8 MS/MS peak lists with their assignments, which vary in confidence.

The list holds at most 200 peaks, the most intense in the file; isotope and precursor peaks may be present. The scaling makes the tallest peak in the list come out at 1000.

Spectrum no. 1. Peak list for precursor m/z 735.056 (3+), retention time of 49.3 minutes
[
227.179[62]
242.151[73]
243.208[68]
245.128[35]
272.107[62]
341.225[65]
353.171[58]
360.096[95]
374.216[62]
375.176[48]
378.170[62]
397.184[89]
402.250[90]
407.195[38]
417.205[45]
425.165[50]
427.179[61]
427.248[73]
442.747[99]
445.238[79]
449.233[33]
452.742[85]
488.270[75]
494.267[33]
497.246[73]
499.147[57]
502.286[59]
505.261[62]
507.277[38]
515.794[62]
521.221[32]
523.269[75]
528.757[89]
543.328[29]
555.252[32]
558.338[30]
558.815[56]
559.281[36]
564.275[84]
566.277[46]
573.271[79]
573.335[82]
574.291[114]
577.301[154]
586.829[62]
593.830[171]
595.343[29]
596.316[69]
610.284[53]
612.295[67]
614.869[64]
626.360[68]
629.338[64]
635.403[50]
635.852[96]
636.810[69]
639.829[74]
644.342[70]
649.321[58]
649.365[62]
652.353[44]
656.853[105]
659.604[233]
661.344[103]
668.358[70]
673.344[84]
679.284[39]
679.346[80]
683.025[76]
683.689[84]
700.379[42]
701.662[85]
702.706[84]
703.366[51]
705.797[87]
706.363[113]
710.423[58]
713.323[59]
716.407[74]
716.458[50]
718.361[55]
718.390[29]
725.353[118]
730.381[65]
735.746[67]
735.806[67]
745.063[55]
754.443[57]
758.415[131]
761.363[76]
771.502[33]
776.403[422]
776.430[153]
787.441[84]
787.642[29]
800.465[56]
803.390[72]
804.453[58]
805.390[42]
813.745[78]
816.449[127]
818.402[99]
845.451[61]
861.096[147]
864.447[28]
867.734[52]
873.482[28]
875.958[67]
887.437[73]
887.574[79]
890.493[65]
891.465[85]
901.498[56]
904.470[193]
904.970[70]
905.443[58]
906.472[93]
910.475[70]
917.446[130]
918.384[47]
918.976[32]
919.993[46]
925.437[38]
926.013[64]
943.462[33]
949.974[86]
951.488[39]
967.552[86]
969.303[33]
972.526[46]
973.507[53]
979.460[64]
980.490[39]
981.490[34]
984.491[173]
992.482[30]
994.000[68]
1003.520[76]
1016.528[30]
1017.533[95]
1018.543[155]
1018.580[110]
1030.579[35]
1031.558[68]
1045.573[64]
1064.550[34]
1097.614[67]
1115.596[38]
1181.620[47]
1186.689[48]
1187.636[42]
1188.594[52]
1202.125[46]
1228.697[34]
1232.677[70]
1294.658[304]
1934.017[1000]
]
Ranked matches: {"GIVPFC(cam)KGLDVIQQAQSGTGK": "probable, 90%"}
Modifications: carbamidomethylation on C6
Chemical formula: C96H159N27O30S
Cleavages seen: 8 of 20
Annotation: 577.301 -> y6 | 776.403 -> y8 | 904.470 -> y9 | 558.815 -> y11++ | 845.451 -> y16++ | 918.976 -> y17++ | 1934.017 -> y18 | 593.830 -> b11++ | 887.437 -> y9-NH3 | 910.475 -> y17-NH3++

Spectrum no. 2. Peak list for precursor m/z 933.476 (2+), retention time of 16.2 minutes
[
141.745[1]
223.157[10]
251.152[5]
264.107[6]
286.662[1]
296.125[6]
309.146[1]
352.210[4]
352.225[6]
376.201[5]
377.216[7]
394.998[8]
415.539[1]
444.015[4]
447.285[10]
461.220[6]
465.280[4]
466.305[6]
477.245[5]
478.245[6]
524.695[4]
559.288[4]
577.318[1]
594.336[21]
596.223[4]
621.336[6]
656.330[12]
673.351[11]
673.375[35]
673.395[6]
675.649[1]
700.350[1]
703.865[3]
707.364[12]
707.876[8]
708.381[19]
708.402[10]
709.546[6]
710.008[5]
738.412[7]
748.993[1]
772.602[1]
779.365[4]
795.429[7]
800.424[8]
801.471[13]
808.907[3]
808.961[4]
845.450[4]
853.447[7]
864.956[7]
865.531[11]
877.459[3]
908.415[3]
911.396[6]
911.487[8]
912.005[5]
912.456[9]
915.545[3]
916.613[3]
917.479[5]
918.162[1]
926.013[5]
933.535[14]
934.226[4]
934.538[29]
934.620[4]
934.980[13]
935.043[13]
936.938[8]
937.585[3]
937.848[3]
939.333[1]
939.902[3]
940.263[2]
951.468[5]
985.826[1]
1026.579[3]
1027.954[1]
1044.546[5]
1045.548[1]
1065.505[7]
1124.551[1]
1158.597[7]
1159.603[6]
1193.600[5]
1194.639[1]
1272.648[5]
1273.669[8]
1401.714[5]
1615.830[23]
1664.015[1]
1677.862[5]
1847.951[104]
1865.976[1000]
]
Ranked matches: {"HITLENNENKPVTNSR": "probable, 90%"}
Modifications: none
Chemical formula: C77H128N26O28
Cleavages seen: 12 of 15
Annotation: 376.201 -> y3 | 477.245 -> y4 | 673.375 -> y6 | 801.471 -> y7 | 1044.546 -> y9 | 1158.597 -> y10 | 1272.648 -> y11 | 1401.714 -> y12 | 1615.830 -> y14 | 864.956 -> y15++ | 251.152 -> b2 | 352.210 -> b3 | 594.336 -> b5 | 708.381 -> b6 | 951.468 -> b8 | 1065.505 -> b9 | 1193.600 -> b10 | 559.288 -> y5-NH3 | 447.285 -> b4-H2O | 223.157 -> a2 | 1865.976 -> parent | 1045.548 -> y9 isotope | 1159.603 -> y10 isotope

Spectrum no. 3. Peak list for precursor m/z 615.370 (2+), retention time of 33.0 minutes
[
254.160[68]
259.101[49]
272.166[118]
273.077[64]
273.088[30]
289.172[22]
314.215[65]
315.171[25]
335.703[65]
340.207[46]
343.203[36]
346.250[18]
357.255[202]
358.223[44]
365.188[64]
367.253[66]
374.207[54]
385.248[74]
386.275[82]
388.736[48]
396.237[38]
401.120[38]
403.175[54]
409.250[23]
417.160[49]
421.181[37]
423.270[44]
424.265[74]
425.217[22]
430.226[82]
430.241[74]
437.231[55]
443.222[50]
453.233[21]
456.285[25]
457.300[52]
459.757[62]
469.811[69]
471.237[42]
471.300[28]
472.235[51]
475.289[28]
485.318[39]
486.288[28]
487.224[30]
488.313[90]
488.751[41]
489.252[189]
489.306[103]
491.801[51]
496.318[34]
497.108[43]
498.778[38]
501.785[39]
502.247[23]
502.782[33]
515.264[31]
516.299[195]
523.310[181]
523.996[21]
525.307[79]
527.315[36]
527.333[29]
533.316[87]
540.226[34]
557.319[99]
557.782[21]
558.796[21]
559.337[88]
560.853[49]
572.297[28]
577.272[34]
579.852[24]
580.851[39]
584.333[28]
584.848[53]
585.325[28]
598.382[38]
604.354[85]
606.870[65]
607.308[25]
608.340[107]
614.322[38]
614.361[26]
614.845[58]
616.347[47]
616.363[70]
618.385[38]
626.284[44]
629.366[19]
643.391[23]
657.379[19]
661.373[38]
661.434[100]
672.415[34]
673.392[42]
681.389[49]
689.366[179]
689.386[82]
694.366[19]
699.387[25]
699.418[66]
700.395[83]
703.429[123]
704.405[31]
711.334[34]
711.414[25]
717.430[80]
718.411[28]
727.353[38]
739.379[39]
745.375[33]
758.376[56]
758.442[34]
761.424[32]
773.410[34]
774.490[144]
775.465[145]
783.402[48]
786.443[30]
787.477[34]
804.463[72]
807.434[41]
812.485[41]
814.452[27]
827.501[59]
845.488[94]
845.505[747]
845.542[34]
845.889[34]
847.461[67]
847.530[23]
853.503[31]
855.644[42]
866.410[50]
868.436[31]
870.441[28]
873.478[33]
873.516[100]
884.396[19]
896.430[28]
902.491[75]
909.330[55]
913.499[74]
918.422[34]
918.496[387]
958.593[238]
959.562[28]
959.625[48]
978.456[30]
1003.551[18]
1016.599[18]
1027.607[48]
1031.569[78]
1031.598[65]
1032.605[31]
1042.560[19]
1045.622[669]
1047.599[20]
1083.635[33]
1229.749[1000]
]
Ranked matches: {"AISIAASKMPIK": "probable, 90%"}
Modifications: none
Chemical formula: C55H100N14O15S
Cleavages seen: 8 of 11
Taxon: Arabidopsis thaliana
Annotation: 357.255 -> y3 | 703.429 -> y6 | 845.488 -> y8 | 958.593 -> y9 | 1045.622 -> y10 | 523.310 -> y10++ | 579.852 -> y11++ | 272.166 -> b3 | 385.248 -> b4 | 456.285 -> b5 | 527.315 -> b6 | 1083.635 -> b11 | 343.203 -> y6-H2O++ | 827.501 -> y8-H2O | 1027.607 -> y10-H2O | 533.316 -> b11-H2O++ | 606.870 -> parent-NH3++ | 1229.749 -> parent

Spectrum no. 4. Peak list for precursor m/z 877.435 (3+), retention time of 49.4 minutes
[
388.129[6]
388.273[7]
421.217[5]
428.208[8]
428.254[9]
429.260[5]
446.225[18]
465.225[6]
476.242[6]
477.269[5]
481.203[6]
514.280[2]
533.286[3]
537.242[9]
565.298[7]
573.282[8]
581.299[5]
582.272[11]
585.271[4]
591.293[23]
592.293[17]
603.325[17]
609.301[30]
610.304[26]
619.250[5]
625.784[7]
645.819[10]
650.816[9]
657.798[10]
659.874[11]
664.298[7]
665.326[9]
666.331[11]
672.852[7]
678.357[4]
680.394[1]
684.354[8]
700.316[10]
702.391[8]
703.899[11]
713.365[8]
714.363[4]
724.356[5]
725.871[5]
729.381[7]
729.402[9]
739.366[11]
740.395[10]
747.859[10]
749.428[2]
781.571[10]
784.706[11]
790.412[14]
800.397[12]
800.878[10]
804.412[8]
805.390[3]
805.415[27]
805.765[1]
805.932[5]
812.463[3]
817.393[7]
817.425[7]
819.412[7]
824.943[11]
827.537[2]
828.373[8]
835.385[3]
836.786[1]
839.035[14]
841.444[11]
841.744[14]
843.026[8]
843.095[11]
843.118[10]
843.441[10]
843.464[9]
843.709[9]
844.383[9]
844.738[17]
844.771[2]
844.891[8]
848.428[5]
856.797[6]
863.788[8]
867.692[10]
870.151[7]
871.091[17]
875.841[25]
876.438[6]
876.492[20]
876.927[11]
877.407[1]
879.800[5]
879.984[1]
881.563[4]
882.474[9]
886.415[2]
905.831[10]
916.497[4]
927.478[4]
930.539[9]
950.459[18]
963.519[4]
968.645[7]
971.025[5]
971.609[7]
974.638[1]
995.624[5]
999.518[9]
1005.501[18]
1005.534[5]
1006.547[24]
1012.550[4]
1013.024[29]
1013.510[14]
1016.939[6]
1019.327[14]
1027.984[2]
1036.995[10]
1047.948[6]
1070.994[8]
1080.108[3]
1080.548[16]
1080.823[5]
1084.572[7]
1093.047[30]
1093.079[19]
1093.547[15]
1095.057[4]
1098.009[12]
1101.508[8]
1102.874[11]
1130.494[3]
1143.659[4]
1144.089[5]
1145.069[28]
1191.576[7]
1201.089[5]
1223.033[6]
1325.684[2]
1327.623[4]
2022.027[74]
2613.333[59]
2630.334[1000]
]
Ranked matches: {"TDKTYPAGFMDVVSIPKTNENFR": "uncertain, 60%"}
Annotation: 1005.501 -> y8 | 603.325 -> y10++ | 702.391 -> y12++ | 927.478 -> y16++ | 2022.027 -> y18 | 1093.047 -> y19++ | 805.415 -> y21+++ | 446.225 -> b4 | 609.301 -> b5 | 817.393 -> b8-NH3 | 747.859 -> b14-H2O++ | 804.412 -> b15-H2O++ | 581.299 -> a5 | 1093.547 -> y19++ isotope

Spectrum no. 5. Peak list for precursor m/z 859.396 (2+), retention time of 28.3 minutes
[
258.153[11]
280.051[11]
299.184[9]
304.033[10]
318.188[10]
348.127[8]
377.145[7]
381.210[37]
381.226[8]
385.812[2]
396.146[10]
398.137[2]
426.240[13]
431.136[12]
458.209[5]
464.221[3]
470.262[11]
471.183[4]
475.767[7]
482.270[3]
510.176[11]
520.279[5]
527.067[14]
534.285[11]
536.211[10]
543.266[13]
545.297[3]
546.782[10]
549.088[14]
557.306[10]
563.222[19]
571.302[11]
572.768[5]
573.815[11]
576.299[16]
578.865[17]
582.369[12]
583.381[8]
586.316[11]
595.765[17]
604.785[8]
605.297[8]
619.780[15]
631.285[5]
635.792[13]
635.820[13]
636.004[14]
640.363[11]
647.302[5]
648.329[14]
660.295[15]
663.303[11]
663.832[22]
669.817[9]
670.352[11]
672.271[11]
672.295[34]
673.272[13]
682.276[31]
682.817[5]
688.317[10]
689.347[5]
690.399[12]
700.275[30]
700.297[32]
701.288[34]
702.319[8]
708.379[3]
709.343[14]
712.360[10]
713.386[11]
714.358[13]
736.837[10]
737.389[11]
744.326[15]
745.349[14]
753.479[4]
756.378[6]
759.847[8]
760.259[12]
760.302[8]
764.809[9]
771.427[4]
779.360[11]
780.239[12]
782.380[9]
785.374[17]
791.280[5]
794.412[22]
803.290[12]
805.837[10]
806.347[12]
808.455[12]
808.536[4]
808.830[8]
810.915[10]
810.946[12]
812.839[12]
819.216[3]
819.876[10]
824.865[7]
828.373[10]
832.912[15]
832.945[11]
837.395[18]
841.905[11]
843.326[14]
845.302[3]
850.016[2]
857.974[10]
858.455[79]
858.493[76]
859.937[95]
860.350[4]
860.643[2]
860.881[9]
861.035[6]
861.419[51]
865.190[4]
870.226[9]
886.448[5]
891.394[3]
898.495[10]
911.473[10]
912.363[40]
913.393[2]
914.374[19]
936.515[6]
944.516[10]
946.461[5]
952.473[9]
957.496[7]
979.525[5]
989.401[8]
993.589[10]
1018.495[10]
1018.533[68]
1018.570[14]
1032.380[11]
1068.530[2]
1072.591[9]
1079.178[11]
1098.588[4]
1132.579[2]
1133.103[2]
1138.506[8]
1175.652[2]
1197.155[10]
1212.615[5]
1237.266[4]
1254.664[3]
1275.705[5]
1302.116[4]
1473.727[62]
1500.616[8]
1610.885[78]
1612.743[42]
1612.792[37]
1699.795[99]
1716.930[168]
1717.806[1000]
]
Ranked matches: {"EDFGGGHPDPNLTYAK": "probable, 90%"}
Modifications: none
Chemical formula: C76H108N20O26
Cleavages seen: 6 of 15
Annotation: 482.270 -> y4 | 1018.533 -> y9 | 1212.615 -> y11 | 663.832 -> y13++ | 1473.727 -> y14 | 700.275 -> b7 | 912.363 -> b9 | 660.295 -> b13-H2O++ | 1717.806 -> parent

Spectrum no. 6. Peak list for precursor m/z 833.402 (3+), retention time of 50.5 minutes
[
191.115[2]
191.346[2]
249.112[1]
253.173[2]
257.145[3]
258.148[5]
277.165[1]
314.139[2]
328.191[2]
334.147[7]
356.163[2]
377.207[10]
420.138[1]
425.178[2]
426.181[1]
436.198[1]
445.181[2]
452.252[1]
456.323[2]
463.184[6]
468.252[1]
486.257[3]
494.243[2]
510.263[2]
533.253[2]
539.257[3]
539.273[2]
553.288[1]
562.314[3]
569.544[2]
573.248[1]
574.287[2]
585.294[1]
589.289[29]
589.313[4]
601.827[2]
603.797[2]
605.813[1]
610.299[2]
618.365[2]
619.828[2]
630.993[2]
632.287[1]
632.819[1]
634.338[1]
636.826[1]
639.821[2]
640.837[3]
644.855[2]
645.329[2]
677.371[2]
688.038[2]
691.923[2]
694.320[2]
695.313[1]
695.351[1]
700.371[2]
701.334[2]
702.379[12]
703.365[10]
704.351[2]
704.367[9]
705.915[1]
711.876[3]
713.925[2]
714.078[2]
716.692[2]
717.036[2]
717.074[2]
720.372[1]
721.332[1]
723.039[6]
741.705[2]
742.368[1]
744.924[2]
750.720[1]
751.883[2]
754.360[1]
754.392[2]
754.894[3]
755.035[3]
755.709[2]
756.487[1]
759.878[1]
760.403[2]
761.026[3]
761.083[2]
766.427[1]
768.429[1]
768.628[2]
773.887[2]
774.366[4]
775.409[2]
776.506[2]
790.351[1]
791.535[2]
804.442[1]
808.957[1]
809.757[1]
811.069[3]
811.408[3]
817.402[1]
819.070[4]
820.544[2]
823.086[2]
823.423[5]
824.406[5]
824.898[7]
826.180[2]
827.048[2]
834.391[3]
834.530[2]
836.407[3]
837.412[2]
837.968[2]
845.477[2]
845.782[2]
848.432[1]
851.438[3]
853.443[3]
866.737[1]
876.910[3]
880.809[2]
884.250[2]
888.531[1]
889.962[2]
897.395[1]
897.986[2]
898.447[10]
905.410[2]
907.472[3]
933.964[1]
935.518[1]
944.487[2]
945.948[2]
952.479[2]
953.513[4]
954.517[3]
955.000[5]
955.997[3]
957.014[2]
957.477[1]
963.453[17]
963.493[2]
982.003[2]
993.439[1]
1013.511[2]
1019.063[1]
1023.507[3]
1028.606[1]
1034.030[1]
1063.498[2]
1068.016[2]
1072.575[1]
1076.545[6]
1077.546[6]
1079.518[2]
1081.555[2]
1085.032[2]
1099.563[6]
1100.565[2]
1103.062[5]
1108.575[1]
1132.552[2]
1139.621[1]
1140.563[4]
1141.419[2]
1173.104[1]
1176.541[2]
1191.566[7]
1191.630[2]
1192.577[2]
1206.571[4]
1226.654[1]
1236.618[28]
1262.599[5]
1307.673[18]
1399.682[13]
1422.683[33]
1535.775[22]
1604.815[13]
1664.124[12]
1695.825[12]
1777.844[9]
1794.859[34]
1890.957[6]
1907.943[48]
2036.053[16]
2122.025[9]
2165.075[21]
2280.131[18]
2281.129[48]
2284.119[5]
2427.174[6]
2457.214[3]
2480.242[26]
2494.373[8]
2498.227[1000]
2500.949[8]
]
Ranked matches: {"AFDEKLFTFHADIC(cam)TLPDTEK": "probable, 90%"}
Modifications: carbamidomethylation on C14
Chemical formula: C113H168N26O36S
Cleavages seen: 17 of 20
Taxon: Bos taurus
Annotation: 377.207 -> y3 | 589.289 -> y5 | 702.379 -> y6 | 963.453 -> y8 | 1076.545 -> y9 | 1191.566 -> y10 | 1262.599 -> y11 | 1399.682 -> y12 | 824.406 -> y14++ | 1794.859 -> y15 | 1907.943 -> y16 | 2036.053 -> y17 | 2165.075 -> y18 | 2280.131 -> y19 | 1140.563 -> y19++ | 2427.174 -> y20 | 334.147 -> b3 | 463.184 -> b4 | 851.438 -> b7 | 952.479 -> b8 | 1099.563 -> b9 | 1236.618 -> b10 | 1307.673 -> b11 | 1422.683 -> b12 | 1535.775 -> b13 | 1695.825 -> b14 | 2122.025 -> b18 | 258.148 -> y2-H2O | 1777.844 -> y15-NH3 | 945.948 -> y16-NH3++ | 445.181 -> b4-H2O | 1081.555 -> b9-H2O | 610.299 -> b10-NH3++ | 645.329 -> b11-H2O++ | 759.878 -> b13-NH3++ | 2498.227 -> parent | 1077.546 -> y9 isotope | 1100.565 -> b9 isotope | 1192.577 -> y10 isotope | 2281.129 -> y19 isotope

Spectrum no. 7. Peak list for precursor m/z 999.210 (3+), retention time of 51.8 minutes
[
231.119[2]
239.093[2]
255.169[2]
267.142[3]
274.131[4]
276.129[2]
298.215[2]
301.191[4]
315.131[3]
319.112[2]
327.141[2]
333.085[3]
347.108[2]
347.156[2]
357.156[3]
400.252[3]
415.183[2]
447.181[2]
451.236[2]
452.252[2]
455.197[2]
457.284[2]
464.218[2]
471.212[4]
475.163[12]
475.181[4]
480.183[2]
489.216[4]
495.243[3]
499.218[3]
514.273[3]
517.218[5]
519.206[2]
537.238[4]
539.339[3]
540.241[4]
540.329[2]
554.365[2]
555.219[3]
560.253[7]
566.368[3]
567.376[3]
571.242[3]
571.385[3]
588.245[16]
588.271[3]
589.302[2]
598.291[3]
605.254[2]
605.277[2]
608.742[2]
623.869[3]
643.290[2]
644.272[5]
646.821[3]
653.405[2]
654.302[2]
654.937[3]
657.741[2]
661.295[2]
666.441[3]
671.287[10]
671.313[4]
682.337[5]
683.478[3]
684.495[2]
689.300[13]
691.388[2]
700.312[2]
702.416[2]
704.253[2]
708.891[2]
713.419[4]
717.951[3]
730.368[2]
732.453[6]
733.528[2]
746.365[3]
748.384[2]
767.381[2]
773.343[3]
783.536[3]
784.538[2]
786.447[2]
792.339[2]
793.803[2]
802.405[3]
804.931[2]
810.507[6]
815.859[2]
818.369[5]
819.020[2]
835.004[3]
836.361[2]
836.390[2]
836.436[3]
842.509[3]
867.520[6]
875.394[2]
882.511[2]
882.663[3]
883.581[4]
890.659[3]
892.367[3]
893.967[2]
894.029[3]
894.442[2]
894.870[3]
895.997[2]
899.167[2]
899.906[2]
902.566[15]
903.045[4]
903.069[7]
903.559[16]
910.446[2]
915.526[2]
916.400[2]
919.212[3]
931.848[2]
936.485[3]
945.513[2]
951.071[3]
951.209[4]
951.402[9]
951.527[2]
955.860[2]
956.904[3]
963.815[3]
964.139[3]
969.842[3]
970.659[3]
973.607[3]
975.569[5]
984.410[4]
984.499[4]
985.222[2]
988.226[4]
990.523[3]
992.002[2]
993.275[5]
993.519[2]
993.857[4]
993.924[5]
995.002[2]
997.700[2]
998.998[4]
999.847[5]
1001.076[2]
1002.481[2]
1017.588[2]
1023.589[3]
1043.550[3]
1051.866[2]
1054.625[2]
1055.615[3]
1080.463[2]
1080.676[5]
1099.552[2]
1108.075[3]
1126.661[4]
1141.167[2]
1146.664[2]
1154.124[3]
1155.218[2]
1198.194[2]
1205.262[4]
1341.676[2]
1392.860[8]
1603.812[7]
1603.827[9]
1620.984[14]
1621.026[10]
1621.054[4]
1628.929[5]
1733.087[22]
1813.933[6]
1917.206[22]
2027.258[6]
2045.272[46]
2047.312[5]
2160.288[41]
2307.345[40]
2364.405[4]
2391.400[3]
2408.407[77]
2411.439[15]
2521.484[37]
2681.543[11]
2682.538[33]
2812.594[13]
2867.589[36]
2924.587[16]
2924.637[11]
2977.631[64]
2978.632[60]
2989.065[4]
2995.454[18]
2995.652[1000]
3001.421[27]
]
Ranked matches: {"AGGEC(cam)LTFDQLALRAPLGQNTVLLRGPK": "probable, 90%"}
Modifications: carbamidomethylation on C5
Chemical formula: C131H219N39O39S
Cleavages seen: 18 of 27
Annotation: 301.191 -> y3 | 683.478 -> y6 | 883.581 -> y8 | 1392.860 -> y13 | 732.453 -> y14++ | 810.507 -> y15++ | 1733.087 -> y16 | 902.566 -> y17++ | 1917.206 -> y18 | 2045.272 -> y19 | 2160.288 -> y20 | 2307.345 -> y21 | 2408.407 -> y22 | 2521.484 -> y23 | 2681.543 -> y24 | 2867.589 -> y26 | 2924.587 -> y27 | 315.131 -> b4 | 475.163 -> b5 | 588.245 -> b6 | 689.300 -> b7 | 836.361 -> b8 | 951.402 -> b9 | 1603.812 -> b15 | 802.405 -> b15++ | 1813.933 -> b17 | 666.441 -> y6-NH3 | 2027.258 -> y19-H2O | 2391.400 -> y22-NH3 | 671.287 -> b7-H2O | 818.369 -> b8-H2O | 560.253 -> a6 | 2995.652 -> parent | 298.215 -> int. LAL | 347.108 -> int. GEC(cam) | 903.069 -> y17++ isotope | 2682.538 -> y24 isotope

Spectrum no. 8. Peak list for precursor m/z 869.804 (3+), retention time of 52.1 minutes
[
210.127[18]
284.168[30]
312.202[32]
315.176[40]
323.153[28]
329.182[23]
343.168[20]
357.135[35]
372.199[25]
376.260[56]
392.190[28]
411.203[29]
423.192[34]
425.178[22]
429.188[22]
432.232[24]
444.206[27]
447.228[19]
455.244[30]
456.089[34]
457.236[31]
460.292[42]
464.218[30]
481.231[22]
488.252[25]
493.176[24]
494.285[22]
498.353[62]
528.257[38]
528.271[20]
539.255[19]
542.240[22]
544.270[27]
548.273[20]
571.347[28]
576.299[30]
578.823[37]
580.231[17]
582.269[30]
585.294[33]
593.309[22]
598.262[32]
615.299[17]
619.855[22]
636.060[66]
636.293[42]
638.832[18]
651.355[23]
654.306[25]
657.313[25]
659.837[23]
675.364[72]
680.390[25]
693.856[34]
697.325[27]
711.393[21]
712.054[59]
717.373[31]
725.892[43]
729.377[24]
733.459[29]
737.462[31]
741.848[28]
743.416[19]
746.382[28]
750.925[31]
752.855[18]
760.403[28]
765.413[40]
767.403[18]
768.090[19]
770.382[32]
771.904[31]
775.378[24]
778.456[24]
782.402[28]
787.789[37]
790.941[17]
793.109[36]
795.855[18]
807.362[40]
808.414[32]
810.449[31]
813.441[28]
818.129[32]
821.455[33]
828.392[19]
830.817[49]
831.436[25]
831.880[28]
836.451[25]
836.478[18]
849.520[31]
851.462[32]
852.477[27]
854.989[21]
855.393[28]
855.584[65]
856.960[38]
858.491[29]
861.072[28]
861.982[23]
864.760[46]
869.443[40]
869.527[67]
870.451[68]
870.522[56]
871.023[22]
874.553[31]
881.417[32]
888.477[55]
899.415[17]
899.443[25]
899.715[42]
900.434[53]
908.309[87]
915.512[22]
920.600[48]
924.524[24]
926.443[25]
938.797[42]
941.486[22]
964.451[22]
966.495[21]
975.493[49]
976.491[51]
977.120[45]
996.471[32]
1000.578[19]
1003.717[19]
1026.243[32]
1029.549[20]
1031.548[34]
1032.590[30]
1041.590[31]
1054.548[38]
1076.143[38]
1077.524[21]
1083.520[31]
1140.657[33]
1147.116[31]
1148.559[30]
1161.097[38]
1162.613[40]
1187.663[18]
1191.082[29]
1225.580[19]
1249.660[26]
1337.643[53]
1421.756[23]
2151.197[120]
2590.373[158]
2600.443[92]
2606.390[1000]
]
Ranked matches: {"GVNWASFHPTLPLIVSGADDRQVK": "probable, 90%"}
Modifications: none
Chemical formula: C118H183N33O34
Cleavages seen: 10 of 23
Annotation: 760.403 -> y6 | 831.436 -> y7 | 888.477 -> y8 | 975.493 -> y9 | 488.252 -> y9++ | 1187.663 -> y11 | 854.989 -> y16++ | 2151.197 -> y20 | 528.257 -> b5 | 615.299 -> b6 | 899.415 -> b8 | 996.471 -> b9 | 813.441 -> y7-H2O | 1031.548 -> y19-H2O++ | 598.262 -> b6-NH3 | 881.417 -> b8-H2O | 851.462 -> b16-H2O++ | 915.512 -> b18-H2O++ | 976.491 -> y9 isotope

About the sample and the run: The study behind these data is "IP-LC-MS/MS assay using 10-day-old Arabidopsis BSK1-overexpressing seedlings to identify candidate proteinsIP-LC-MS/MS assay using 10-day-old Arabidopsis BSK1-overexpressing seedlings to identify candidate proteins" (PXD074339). The sample is from Arabidopsis thaliana. Recorded for this sample: material: seedlings; time: 10 days; extract: anti-GFP immunoprecipitation. Proteins were proteolysed with trypsin. Fragmentation: CID; instrument: timsTOF Pro.